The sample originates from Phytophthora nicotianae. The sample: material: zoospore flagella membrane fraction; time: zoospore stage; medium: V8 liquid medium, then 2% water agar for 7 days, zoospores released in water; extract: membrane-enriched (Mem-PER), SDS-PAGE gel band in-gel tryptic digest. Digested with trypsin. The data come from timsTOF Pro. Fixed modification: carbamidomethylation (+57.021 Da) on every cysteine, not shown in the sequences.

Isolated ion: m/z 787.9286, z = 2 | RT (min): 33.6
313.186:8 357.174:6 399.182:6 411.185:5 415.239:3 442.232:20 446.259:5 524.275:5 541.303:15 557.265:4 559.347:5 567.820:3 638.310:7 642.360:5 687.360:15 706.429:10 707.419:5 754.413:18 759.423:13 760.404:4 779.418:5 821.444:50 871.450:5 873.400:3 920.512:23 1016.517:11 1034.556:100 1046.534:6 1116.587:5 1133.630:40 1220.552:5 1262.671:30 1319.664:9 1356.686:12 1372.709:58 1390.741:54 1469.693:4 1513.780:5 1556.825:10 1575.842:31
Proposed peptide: ALQEVNVDFLAVEK
Probability: 99%
Monoisotopic mass: 1573.8352 Da
Error: +4.7 ppm
Bonds covered: 8 of 13
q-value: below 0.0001
Neutral mass: 1573.843 Da
Order taken from the database: A1-L2, D8-F9, A11-K14
Fragment matches: 1034.556: y9; 1372.709: y12-H2O; 1390.741: y12; 821.444: y7; 1133.630: y10; 1262.671: y11; 920.512: y8; 442.232: b4; 754.413: b7; 541.303: b5; 687.360: y12-NH3²⁺; 1016.517: b9; 313.186: b3; 638.310: b6-NH3; 446.259: y4; 779.418: prec-NH3²⁺; 524.275: b5-NH3; 1116.587: y10-NH3; 559.347: y5